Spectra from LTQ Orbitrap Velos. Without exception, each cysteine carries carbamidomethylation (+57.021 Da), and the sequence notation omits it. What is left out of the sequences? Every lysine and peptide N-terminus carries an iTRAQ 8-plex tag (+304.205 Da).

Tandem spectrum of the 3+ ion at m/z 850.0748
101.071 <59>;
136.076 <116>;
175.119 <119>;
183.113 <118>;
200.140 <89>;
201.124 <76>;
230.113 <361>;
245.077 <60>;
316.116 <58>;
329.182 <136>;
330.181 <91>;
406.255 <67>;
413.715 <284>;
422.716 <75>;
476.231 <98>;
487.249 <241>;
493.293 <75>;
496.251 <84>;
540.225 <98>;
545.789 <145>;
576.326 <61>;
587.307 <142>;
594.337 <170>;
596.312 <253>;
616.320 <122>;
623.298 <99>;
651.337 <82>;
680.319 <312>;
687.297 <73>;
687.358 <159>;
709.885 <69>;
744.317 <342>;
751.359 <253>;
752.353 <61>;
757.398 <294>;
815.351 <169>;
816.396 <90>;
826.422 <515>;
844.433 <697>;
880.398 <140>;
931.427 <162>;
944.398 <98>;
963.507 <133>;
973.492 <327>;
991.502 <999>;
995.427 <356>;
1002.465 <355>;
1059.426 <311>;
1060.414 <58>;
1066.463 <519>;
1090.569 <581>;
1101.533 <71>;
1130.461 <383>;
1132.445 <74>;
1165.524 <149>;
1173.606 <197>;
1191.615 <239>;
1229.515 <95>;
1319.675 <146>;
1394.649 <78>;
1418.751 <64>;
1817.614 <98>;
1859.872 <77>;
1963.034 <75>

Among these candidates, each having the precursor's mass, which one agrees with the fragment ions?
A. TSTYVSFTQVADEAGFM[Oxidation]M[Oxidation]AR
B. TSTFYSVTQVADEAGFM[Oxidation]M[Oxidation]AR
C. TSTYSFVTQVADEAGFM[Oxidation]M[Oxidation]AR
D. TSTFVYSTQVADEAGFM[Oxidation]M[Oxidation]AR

Answer: C (TSTYSFVTQVADEAGFM[Oxidation]M[Oxidation]AR).

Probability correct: 0.99
Peak identities: 101.071 [imm. Q], 136.076 [imm. Y], 175.119 [y1], 183.113 [VT-H2O internal], 201.124 [VT internal], 230.113 [TQ internal], 245.077 [DE internal], 316.116 [ADE internal], 329.182 [VTQ internal], 406.255 [b1], 476.231 [y4-CH4SO], 493.293 [b2], 540.225 [y4], 576.326 [b3-H2O], 594.337 [b3], 623.298 [y5-CH4SO], 680.319 [y6-CH4SO], 687.297 [y5], 744.317 [y6], 751.359 [y7-CH4SO], 752.353 [y7-CH4SO isotope], 757.398 [b4], 815.351 [y7], 826.422 [b5-H2O], 844.433 [b5], 880.398 [y8-CH4SO], 944.398 [y8], 963.507 [a6], 973.492 [b6-H2O], 991.502 [b6], 995.427 [y9-CH4SO], 1059.426 [y9], 1060.414 [y9 isotope], 1066.463 [y10-CH4SO], 1090.569 [b7], 1130.461 [y10], 1165.524 [y11-CH4SO], 1173.606 [b8-H2O], 1191.615 [b8], 1229.515 [y11], 1319.675 [b9], 1394.649 [y13-CH4SO], 1418.751 [b10]